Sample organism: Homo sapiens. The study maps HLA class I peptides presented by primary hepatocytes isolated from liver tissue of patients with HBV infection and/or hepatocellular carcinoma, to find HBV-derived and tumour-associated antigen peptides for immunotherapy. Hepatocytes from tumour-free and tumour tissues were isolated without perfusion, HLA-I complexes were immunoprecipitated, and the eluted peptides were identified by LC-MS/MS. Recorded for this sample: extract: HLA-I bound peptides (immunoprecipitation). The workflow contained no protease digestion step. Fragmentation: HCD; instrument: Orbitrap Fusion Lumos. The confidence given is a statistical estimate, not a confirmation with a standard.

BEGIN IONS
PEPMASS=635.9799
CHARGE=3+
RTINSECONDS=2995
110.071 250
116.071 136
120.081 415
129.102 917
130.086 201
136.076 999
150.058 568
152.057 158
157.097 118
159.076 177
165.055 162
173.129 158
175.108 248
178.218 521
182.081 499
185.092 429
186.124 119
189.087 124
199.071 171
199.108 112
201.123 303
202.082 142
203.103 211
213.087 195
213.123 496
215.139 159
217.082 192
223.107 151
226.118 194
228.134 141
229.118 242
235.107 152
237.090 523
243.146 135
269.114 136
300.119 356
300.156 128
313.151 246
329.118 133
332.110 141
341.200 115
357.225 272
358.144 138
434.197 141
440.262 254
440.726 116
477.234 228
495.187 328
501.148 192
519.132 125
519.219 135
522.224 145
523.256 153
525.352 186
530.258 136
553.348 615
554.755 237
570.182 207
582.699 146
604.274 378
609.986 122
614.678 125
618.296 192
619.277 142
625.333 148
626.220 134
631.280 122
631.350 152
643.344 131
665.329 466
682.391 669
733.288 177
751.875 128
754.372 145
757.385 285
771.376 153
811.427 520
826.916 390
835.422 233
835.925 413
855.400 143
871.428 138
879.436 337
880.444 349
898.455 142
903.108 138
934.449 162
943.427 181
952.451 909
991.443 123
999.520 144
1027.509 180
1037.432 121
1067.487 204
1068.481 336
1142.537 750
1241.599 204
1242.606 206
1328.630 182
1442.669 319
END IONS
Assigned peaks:
150.058 y1
237.090 y2
332.110 int(SED)
357.225 b3
440.726 b8-H2O++
525.352 a5
553.348 b5
665.329 y6
682.391 b6
811.427 b7
826.916 b15-NH3++
835.422 b15++
835.925 b15++ isotope
879.436 y8
880.444 b8-H2O
898.455 b8
991.443 y9-NH3
1027.509 b9
1142.537 b10
1241.599 b11
1242.606 b11 isotope
1328.630 b12
1442.669 b13
Top candidate: RISPVEESEDVSNKVSM [99%]
PTMs: none
Formula: C78H132N22O31S
Bonds covered: 12 of 16
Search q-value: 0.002
Precursor neutral mass: 1904.918 Da